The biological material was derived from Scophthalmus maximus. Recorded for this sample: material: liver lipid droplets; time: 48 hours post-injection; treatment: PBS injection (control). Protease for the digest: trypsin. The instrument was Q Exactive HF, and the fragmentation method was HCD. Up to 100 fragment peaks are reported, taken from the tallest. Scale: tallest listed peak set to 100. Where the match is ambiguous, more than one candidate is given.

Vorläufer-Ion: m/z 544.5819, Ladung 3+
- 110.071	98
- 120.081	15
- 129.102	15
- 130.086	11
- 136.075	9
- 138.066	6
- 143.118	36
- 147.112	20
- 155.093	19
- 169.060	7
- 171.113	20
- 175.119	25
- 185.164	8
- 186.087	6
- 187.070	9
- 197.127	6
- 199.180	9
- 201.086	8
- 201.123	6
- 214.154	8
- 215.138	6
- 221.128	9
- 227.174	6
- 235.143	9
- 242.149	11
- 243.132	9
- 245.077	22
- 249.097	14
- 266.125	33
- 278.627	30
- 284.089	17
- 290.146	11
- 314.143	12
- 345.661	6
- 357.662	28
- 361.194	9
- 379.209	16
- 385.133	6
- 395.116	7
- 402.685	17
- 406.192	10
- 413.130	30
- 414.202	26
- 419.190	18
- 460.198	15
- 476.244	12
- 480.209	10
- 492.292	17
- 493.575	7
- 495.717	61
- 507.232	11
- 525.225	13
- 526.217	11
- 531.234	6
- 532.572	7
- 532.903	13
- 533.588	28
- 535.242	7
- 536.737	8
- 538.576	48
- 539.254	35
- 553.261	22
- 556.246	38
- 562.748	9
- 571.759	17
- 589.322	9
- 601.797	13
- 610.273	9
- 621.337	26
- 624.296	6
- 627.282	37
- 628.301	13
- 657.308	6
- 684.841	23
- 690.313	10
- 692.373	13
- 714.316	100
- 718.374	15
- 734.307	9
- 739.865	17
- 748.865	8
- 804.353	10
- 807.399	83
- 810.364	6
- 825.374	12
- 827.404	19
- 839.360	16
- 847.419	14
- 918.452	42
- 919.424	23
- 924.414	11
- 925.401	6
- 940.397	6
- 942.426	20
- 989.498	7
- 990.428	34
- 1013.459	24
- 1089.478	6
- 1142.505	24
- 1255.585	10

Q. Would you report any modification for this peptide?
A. No reportable modification.

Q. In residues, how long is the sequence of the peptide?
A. It has 15 residues.

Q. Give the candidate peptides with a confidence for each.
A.
#1 QGDELVADNHFGSDK 0.99

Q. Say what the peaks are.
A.
110.071  imm H
495.717  y9(2+)
538.576  prec-H2O(3+)
990.428  y9
413.130  b4-NH3
553.261  y5
147.112  y1
942.426  b9
284.089  b3-NH3
402.685  y7(2+)
129.102  y1-H2O
460.198  y8(2+)
120.081  imm F
525.225  b5-H2O
601.797  y11(2+)
924.414  b9-H2O
526.217  b5-NH3
130.086  y1-NH3
406.192  y4
690.313  y6
804.353  y7
734.307  b14-H2O(2+)
536.737  y10-NH3(2+)
169.060  b2-NH3
531.234  b10-H2O(2+)
624.296  b6-H2O
810.364  b8-H2O
657.308  y12-H2O(2+)
345.661  y6(2+)
186.087  b2
Probably mixed in: HQLLEADISAHEDR (3+, m/z 545.27): y1 175.119, b2 266.125, y2 290.146, b3 379.209, y3 419.190, b4 492.292, y4 556.246, b5 621.337, y5 627.282, b6 692.373, y6 714.316, b7 807.399, y7 827.404, y9 1013.459, y10 1142.505, y11 1255.585